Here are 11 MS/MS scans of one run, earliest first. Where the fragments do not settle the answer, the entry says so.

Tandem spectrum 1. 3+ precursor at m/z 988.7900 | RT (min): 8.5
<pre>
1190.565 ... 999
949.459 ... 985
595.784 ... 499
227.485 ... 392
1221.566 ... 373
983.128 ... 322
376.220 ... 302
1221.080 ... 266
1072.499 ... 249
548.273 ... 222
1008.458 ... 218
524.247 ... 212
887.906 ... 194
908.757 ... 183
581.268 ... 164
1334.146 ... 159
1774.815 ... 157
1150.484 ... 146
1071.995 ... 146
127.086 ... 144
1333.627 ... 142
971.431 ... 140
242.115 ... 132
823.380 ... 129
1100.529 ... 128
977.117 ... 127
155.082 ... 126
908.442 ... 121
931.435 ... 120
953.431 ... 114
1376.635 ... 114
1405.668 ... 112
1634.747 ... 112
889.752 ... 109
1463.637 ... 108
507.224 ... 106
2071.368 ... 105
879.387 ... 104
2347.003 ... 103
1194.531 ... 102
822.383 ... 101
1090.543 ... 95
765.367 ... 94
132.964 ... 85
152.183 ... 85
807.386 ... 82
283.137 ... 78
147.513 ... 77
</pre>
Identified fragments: 983.128: p-NH3+++, 376.220: y4, 1221.080: y27++, 1072.499: y23++ 13C, 548.273: y6, 524.247: b6, 581.268: b7, 1071.995: y23++, 127.086: a2, 1333.627: y29++, 242.115: b3, 1100.529: y24++, 155.082: b2, 1405.668: y31++, 507.224: b6-NH3, 822.383: b10, 765.367: b9, 807.386: b19++
Putative IDs: {"GPSGPQGPSGPPGPKGNSGEPGAPGS[+79.9663]KGDTGAK": 0.70, "GPSGPQGPSGPPGPKGNS[+79.9663]GEPGAPGSKGDTGAK": 0.05}
The site of the modification is ambiguous.

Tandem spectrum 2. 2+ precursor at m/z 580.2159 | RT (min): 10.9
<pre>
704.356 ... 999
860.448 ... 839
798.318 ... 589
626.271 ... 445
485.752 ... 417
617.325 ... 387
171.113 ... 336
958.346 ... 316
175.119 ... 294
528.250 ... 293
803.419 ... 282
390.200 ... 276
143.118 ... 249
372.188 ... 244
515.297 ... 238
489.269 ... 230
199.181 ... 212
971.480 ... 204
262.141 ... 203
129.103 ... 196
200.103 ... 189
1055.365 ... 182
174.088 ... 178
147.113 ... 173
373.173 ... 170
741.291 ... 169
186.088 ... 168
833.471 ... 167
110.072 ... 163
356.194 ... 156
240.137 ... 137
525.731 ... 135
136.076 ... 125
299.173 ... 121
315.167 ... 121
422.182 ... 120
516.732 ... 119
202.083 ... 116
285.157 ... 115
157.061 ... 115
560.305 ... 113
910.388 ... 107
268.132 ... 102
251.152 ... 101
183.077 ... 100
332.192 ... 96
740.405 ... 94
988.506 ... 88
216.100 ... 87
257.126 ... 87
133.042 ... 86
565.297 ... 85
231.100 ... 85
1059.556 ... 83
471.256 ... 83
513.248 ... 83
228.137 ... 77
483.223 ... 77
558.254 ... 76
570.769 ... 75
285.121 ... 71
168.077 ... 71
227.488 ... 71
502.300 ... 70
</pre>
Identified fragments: 798.318: y7, 626.271: y5, 958.346: y8, 175.119: y1, 174.088: a2, 741.291: y6, 422.182: y3, 202.083: b2, 133.042: imm(C(cam))
Putative IDs: {"NSC[+57.0215]GDGFC[+57.0215]SR": 0.99}

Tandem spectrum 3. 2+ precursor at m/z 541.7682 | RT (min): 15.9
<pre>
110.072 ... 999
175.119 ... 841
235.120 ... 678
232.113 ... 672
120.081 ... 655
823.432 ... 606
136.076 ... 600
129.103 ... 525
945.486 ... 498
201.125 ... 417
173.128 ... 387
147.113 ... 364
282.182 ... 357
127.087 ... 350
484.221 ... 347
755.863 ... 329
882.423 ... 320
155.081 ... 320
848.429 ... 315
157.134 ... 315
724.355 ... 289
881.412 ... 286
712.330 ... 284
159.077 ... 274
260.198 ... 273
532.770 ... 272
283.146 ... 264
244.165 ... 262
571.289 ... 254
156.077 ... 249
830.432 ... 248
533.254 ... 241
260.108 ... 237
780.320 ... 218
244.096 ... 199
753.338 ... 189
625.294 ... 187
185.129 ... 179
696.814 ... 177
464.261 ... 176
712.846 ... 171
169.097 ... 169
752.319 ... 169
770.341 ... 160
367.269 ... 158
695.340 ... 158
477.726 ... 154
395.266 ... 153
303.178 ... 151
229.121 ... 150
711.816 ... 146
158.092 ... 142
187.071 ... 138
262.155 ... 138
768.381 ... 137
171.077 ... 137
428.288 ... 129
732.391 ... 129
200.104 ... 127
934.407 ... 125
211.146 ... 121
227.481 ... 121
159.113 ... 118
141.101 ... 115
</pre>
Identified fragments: 232.113: a2, 823.432: y9, 129.103: y1-H2O, 147.113: y1, 724.355: y8, 532.770: p-H2O++, 533.254: p-NH3++, 260.108: b2, 625.294: y7
Putative IDs: {"C[+57.0215]VVVGDGAVGK + a sodium ion in place of a proton (+21.982 Da) (site open)": 0.70}

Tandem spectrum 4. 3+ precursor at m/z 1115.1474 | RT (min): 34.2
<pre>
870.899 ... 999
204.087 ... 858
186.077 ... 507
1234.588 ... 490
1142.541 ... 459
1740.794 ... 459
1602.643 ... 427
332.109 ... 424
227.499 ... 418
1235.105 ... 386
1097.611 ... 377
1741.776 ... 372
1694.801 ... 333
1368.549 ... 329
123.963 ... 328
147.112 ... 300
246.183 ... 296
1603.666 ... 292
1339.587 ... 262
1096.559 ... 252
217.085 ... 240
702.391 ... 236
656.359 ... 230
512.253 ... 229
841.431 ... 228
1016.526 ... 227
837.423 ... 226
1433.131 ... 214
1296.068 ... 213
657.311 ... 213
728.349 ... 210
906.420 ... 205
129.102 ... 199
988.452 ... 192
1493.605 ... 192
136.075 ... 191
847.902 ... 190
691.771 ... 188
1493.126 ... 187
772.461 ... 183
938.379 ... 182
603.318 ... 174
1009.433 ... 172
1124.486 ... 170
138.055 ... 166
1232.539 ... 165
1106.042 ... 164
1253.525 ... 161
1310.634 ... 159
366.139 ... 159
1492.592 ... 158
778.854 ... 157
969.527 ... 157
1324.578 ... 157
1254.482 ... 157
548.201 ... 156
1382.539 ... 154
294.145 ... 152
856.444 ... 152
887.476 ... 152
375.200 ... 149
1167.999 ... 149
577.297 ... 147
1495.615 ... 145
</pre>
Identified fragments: 870.899: y16++, 1740.794: y16, 1602.643: b14, 332.109: b3, 1368.549: b12, 147.112: y1, 246.183: y2, 1339.587: y24++, 217.085: b2, 1016.526: y9, 1296.068: y23++, 657.311: y11++, 906.420: y17++, 129.102: y1-H2O, 136.075: imm(Y), 772.461: y7, 1009.433: b9, 1124.486: b10, 1253.525: b11, 1492.592: b27++, 778.854: y14++, 548.201: b5-H2O, 887.476: y8, 577.297: y10++
Putative IDs: {"SEDFSVSKEDEDYAPSGGEC[+57.0215]HEDAVNELVK via the M+1 peak": 0.99}

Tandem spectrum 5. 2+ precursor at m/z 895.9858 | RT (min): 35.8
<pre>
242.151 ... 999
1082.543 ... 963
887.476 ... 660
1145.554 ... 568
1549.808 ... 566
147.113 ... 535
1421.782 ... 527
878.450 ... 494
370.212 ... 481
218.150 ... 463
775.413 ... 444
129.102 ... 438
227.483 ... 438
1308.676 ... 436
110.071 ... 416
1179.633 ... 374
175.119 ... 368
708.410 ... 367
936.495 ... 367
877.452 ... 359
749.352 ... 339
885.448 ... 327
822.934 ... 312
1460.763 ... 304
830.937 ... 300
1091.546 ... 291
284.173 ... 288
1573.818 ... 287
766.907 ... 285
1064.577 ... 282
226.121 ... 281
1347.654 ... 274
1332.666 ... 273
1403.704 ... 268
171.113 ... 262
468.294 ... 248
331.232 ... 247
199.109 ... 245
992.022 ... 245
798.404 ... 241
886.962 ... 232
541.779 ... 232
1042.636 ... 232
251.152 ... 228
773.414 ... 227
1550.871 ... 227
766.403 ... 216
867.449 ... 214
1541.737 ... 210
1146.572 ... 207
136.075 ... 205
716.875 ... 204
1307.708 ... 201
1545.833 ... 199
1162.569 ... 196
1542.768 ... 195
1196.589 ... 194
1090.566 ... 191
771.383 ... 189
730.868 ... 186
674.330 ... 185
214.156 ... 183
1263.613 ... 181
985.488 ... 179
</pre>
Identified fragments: 242.151: b2, 887.476: p-NH3++, 1549.808: y13, 147.113: y1, 1421.782: y12, 370.212: b3, 218.150: y2, 775.413: y13++, 129.102: y1-H2O, 1308.676: y11, 1179.633: y10, 877.452: b7, 749.352: b6, 822.934: b14++, 1460.763: b12, 830.937: y14-NH3++, 1573.818: b13, 766.907: y13-NH3++, 1347.654: b11, 331.232: y3, 1042.636: y9, 766.403: y13-H2O++, 1545.833: a13, 730.868: b12++, 674.330: b11++, 214.156: a2
Putative IDs: {"LQQLEDKLNNELLAK with a sodium ion in place of a proton (+21.982 Da) (unlocalised)": 0.90}

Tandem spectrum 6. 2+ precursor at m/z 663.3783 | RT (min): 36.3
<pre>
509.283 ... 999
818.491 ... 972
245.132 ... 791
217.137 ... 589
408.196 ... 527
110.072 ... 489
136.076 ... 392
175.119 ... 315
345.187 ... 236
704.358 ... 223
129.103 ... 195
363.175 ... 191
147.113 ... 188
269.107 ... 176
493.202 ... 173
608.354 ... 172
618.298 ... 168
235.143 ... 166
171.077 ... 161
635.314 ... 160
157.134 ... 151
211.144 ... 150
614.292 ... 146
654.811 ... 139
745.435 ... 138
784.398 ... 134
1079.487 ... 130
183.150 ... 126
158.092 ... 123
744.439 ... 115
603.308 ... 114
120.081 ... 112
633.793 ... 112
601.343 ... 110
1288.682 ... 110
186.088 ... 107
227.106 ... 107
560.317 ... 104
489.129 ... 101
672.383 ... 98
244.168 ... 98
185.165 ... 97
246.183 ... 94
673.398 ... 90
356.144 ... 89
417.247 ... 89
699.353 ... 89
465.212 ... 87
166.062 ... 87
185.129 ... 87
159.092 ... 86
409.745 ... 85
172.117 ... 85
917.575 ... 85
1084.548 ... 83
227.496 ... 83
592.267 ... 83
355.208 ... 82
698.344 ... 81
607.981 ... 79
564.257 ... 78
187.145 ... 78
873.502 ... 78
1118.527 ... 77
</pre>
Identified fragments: 509.283: y5, 818.491: y8, 245.132: b2, 217.137: a2, 408.196: b3, 110.072: imm(H), 136.076: imm(Y), 129.103: y1-H2O, 147.113: y1, 608.354: y6, 211.144: int(PI), 183.150: int(PI-CO), 601.343: int(PIVPGH), 409.745: y8++, 355.208: y3
Putative IDs: {"MLYVPIVPGHAK via the M+1 peak": 0.99}

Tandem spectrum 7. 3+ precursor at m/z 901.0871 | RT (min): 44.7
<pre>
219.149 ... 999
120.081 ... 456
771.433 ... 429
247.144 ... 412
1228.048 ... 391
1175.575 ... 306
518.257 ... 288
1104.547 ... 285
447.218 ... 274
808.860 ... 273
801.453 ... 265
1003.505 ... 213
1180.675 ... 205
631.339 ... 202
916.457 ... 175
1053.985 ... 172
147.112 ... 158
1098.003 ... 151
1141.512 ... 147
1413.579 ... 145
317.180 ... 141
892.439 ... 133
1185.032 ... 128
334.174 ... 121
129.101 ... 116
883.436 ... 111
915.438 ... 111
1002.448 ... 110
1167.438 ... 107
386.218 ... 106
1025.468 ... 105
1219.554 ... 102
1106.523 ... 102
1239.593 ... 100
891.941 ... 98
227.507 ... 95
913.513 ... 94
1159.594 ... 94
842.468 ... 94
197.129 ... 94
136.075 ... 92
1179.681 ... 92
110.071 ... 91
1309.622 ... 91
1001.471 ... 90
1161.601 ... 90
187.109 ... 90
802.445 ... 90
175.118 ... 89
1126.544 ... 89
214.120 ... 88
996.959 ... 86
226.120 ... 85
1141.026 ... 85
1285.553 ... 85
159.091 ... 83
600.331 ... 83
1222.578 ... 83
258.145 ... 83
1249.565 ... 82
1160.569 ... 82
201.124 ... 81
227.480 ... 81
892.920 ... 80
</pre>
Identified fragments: no assignments
Putative IDs: no confident match

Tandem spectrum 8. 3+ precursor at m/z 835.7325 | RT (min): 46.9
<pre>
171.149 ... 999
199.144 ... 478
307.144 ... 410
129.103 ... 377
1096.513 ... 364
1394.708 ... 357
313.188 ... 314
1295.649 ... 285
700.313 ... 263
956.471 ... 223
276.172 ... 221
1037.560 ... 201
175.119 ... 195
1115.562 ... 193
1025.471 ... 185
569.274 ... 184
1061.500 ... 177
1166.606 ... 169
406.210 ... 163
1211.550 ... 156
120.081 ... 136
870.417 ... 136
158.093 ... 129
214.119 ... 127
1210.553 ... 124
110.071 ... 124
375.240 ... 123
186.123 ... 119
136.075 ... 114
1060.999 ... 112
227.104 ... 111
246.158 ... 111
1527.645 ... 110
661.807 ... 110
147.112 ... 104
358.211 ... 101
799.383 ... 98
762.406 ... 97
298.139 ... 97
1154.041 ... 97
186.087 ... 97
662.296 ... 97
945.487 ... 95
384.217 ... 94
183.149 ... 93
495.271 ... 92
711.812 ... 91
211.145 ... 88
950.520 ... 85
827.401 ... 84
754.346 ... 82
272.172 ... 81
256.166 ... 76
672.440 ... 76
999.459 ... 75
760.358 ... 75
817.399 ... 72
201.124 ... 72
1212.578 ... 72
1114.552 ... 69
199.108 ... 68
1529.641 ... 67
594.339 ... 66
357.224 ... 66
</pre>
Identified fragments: 171.149: a2, 199.144: b2, 307.144: y2, 129.103: y1-H2O, 1096.513: y9, 313.188: b3, 700.313: y5, 569.274: y4, 1061.500: y18++, 406.210: y3, 1211.550: y10, 120.081: imm(F), 870.417: y7, 158.093: int(NA-CO), 214.119: int(VN), 110.071: imm(H), 186.123: int(VN-CO), 136.075: imm(Y), 227.104: int(PE), 147.112: y1, 358.211: int(PIF), 799.383: y6, 298.139: int(PEA), 1154.041: y20++, 186.087: int(NA), 384.217: b4, 183.149: int(PI-CO), 495.271: int(PIFH), 211.145: int(PI), 999.459: y8, 199.108: int(PE-CO), 594.339: int(PIFHV)
Putative IDs: {"VVNAPIFHVN[+0.9840]SDDPEAVMYVC[+57.0215]K": 0.35, "VVNAPIFHVNSDDPEAVMYVC[+57.0215]K via the M+1 peak": 0.30}
Either deamidation, or the instrument picked a heavier isotope.

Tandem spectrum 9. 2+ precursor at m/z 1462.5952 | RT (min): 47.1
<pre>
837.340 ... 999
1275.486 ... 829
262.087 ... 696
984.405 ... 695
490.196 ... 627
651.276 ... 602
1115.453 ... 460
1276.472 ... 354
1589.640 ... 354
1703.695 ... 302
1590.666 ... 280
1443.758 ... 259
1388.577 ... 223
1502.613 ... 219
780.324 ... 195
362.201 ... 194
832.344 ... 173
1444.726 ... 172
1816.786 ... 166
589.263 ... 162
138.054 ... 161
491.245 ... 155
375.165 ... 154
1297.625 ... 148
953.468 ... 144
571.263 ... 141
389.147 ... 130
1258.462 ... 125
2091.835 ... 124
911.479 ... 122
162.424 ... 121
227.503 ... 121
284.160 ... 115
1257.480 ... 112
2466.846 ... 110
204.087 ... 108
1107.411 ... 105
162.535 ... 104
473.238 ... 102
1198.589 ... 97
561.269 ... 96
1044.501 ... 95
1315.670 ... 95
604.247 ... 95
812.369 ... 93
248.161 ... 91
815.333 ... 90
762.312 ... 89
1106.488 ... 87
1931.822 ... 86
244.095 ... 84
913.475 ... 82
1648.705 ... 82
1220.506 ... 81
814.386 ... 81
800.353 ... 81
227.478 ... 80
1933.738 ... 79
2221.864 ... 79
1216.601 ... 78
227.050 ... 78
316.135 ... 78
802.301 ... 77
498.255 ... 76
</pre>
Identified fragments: 837.340: y7, 1275.486: y10, 262.087: b2, 984.405: y8, 490.196: b4, 651.276: y5, 1115.453: y9, 1589.640: y13, 1703.695: y14, 1388.577: y11, 1502.613: y12, 780.324: y6, 362.201: y3, 832.344: b7, 1816.786: y15, 589.263: b5, 491.245: y4, 375.165: b3, 571.263: b5-H2O, 389.147: int(C[+57.0215]ID), 1258.462: y10-NH3, 2091.835: y17, 1257.480: y10-H2O, 1107.411: b9, 473.238: y4-H2O, 561.269: a5, 248.161: y2, 815.333: b7-NH3, 762.312: y6-H2O, 1931.822: y16, 244.095: int(NE), 1648.705: b14, 1220.506: b10
Putative IDs: {"TC[+57.0215]IDVNEC[+57.0215]DLNSNIC[+57.0215]MFGEC[+57.0215]ENTK via the M+1 peak": 0.99}

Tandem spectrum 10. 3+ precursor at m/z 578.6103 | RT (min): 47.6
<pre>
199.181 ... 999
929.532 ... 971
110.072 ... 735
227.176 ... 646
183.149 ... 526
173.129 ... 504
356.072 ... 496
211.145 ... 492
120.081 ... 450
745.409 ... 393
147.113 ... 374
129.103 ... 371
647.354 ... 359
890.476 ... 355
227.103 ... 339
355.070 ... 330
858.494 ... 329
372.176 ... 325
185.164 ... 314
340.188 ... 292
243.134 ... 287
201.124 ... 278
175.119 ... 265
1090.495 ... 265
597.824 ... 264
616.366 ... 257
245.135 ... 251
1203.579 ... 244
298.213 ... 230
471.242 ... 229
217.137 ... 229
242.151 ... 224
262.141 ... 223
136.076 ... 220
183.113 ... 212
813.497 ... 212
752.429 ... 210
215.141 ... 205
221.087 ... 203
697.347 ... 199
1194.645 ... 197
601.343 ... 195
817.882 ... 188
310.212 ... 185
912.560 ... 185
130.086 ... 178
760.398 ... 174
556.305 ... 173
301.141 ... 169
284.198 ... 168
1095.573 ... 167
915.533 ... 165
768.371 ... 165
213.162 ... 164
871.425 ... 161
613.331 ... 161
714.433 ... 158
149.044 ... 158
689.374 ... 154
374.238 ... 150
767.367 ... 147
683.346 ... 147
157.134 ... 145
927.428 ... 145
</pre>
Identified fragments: 173.129: a2, 147.113: y1, 129.103: y1-H2O, 201.124: b2, 1090.495: y8, 616.366: y5, 1203.579: y9, 262.141: y2, 136.076: imm(Y), 183.113: b2-H2O, 817.882: y13++, 130.086: y1-NH3, 767.367: y12++, 927.428: y7
Putative IDs: {"VTAMQLYEC[+57.0215]QLIDK + a sodium ion in place of a proton (+21.982 Da) (site open)": 0.90}

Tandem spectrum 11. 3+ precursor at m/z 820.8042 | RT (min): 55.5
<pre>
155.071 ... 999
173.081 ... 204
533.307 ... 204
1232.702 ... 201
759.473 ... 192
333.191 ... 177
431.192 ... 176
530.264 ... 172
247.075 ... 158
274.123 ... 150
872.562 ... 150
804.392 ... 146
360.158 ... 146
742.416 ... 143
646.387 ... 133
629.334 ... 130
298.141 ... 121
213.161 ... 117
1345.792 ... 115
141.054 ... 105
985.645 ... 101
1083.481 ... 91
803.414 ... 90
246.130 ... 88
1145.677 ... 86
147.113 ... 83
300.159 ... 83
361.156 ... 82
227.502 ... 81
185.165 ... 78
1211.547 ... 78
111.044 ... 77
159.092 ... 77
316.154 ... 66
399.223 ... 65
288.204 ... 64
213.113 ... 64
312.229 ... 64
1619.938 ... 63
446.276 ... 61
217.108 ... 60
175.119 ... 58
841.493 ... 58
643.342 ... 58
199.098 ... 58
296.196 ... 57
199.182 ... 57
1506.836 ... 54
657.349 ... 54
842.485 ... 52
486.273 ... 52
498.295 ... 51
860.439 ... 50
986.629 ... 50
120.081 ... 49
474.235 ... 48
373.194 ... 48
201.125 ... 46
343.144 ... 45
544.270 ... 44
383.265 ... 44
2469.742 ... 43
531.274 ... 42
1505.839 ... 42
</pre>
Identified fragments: 533.307: y4, 1232.702: y10, 759.473: y6, 333.191: y2, 431.192: b4, 530.264: b5, 247.075: b2, 872.562: y7, 360.158: b3, 742.416: b7, 646.387: y5, 629.334: b6, 1345.792: y11, 985.645: y8, 1145.677: y9, 147.113: y1, 361.156: int(C[+57.0215]LS), 159.092: imm(W), 399.223: int(DLAV), 312.229: int(VVL), 446.276: y3, 841.493: b8, 1506.836: y12 13C, 486.273: int(LVLC[+57.0215]), 474.235: int(LC[+57.0215]LS), 343.144: int(C[+57.0215]LS-H2O), 383.265: int(LAVV), 1505.839: y12
Putative IDs: {"MDLAVVLVLC[+57.0215]LSC[+57.0215]LLLLSLWK via the M+1 peak": 0.99}

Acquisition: The sample under study is from Bos taurus. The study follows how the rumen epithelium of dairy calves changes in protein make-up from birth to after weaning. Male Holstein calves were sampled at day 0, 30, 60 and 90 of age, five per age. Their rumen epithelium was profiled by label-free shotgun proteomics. Digestion protease: trypsin. Spectra were acquired by HCD fragmentation; the instrument was Q Exactive HF.